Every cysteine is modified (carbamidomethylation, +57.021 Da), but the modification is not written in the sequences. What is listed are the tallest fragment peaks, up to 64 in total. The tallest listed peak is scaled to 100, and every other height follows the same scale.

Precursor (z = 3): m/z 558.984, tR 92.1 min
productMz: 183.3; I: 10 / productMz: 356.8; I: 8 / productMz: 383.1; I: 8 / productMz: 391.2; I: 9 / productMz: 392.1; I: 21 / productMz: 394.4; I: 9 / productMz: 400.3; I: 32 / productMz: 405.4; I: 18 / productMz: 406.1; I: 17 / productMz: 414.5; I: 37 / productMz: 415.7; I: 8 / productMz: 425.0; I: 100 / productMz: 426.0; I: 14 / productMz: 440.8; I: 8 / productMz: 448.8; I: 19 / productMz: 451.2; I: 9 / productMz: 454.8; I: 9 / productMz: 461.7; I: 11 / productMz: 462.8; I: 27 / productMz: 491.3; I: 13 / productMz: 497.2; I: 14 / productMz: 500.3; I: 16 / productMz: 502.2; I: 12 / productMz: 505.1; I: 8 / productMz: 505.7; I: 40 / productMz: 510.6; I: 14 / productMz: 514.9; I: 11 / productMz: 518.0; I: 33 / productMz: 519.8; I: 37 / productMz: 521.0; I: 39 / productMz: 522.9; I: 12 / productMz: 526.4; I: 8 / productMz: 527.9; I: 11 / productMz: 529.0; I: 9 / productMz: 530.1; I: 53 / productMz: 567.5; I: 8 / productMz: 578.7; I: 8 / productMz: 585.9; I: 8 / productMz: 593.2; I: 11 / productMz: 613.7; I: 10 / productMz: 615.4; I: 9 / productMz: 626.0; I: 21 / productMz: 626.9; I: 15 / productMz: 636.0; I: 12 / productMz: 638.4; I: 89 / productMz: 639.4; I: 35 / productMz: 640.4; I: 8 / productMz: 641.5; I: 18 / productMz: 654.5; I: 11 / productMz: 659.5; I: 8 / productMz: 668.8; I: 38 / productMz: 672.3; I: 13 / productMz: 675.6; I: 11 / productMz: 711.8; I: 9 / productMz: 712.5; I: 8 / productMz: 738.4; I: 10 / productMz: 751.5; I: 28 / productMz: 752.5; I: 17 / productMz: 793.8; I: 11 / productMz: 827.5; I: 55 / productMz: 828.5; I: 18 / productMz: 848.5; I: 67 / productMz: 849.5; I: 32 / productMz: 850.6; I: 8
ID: DGKKVIWPIFKWSA
Est. probability: 99%
Formula: C83H123N19O18
Matched intensity: 53%
Cleavages seen: 7 of 13
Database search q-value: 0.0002
Source protein: Eukaryotic translation initiation factor 3 subunit B (SPAC25G10.08, Q10425)
Taxon: Schizosaccharomyces pombe
Assignments: {"b7-H2O++": 405.4, "b7++": 414.5, "y7++": 425.0, "b8++": 462.8, "y4": 491.3, "y8++": 518.0, "b9++": 519.8, "y13+++": 521.0, "b10++": 593.2, "y5": 638.4, "y5 M+1": 639.4, "b6": 641.5, "y6": 751.5, "y6 M+1": 752.5, "b13++": 793.8, "b7": 827.5, "b7 M+1": 828.5, "y7": 848.5, "y7 M+1": 849.5}

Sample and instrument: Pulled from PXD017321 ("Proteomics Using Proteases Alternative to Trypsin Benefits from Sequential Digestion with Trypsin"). The specimen is from Schizosaccharomyces pombe OY26. Experimental condition: strain: oy26; material: whole cell lysate; extract: in-gel digest with AspN. Digestion: Asp-N. The peptide ions were fragmented by CID; the mass spectrometer was LTQ Orbitrap Elite. Fragment m/z values are accurate only to about 0.5.